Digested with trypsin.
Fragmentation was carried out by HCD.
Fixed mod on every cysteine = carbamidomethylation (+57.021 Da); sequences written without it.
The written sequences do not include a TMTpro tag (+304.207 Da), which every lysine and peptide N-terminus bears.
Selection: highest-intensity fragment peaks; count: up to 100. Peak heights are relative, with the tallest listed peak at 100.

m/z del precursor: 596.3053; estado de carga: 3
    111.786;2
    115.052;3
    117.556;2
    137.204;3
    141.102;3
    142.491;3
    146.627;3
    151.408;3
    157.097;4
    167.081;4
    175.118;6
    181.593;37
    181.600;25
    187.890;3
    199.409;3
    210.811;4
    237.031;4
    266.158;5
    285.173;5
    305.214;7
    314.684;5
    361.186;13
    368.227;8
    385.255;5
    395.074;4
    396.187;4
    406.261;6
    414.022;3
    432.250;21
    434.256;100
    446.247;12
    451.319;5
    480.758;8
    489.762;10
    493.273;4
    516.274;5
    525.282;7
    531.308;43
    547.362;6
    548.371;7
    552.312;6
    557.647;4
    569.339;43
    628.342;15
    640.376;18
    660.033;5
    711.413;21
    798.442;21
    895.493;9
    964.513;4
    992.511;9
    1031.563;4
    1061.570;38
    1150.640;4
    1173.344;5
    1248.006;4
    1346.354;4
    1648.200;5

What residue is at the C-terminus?
R, arginine.

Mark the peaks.
y1 +R at 175.118; y3 +PL at 385.255; y5 +PS at 569.339; y5++ at 285.173; y6 +A at 640.376; y7 +A at 711.413; y8 +S at 798.442; y9 +P at 895.493; b1 +E at 434.256; b2 +P at 531.308; y3-NH3 at 368.227; y5-NH3 at 552.312; y10-H3PO4 at 964.513; y11-H3PO4 at 1061.570; y13-H3PO4++ at 628.342; a1 at 406.261; whole tag at 305.214

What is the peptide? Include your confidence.
1) EPPPS(ph)PSAAPSPLR, 0.99

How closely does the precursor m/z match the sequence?
Against the calculated m/z of 596.3068, the error is -2.6 ppm.